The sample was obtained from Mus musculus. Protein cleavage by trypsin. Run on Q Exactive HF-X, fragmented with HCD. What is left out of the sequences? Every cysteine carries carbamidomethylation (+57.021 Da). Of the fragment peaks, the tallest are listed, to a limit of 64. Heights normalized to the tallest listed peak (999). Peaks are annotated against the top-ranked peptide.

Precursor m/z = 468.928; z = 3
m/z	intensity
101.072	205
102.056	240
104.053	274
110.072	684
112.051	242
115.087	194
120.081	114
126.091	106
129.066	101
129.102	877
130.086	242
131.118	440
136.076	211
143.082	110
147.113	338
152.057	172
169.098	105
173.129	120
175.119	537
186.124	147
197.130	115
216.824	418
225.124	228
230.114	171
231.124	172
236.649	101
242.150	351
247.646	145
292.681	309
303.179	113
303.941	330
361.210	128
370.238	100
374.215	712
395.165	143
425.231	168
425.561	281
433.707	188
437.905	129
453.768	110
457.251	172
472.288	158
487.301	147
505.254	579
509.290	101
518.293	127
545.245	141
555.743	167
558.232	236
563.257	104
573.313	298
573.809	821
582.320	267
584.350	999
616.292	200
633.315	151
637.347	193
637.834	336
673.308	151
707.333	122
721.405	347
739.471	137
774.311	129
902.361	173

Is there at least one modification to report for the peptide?
No, none to report.

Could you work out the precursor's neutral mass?
1403.762 Da; that is (m/z − 1.00728) times 3.

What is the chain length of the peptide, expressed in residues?
It has 12 residues.

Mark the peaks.
Q immonium (101.072), E immonium (102.056), H immonium (110.072), y1 (175.119), b2-NH3 (225.124), b2 (242.150), y5^2+ (292.681), y6^2+ (361.210), y8^2+ (453.768), y4 (487.301), y9-H2O^2+ (509.290), y9^2+ (518.293), y10-H2O^2+ (573.313), y10-NH3^2+ (573.809), y10^2+ (582.320), y5 (584.350), y11-H2O^2+ (637.347), y11-NH3^2+ (637.834), y6 (721.405)

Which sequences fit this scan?
LQQEGKHPAQLR [confident, 99%]

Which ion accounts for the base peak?
m/z 584.350 = y5; the last 5 residues (PAQLR), charge 1+.

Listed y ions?
y1, y4, y5, y6, y8, y9 and y10.

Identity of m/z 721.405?
For m/z 721.405, the assignment is y6: the last 6 residues (HPAQLR), charge 1+.